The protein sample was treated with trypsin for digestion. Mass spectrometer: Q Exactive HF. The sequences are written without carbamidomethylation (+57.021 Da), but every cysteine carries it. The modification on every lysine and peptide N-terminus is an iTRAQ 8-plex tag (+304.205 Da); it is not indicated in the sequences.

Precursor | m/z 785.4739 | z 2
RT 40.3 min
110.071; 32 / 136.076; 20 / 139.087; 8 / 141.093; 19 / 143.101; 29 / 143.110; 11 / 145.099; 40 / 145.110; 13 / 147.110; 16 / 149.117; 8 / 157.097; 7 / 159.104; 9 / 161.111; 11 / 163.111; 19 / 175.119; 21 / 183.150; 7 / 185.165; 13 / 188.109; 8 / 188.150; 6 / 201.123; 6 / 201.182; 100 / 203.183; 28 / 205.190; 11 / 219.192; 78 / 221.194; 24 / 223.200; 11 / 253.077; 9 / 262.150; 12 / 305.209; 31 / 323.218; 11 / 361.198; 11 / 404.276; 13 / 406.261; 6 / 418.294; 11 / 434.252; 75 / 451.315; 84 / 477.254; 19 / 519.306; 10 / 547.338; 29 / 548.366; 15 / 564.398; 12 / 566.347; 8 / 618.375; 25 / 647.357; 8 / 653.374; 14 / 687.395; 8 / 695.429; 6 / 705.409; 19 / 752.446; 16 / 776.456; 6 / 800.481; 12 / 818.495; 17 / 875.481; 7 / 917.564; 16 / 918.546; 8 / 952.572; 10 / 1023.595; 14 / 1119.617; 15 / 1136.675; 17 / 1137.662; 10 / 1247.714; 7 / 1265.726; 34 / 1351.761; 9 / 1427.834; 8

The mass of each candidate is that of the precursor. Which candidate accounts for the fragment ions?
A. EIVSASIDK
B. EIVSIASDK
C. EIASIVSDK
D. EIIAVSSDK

C, that is, EIASIVSDK. Count the b and y ions that match: 7 for A, 9 for B, 14 for C and 9 for D.

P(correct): 99%
Ion assignments: 406.261 [a1]; 434.252 [b1]; 451.315 [y1]; 547.338 [b2]; 566.347 [y2]; 618.375 [b3]; 653.374 [y3]; 687.395 [b4-H2O]; 705.409 [b4]; 752.446 [y4]; 776.456 [parent-H2O++]; 800.481 [b5-H2O]; 818.495 [b5]; 917.564 [b6]; 952.572 [y6]; 1023.595 [y7]; 1119.617 [b8]; 1136.675 [y8]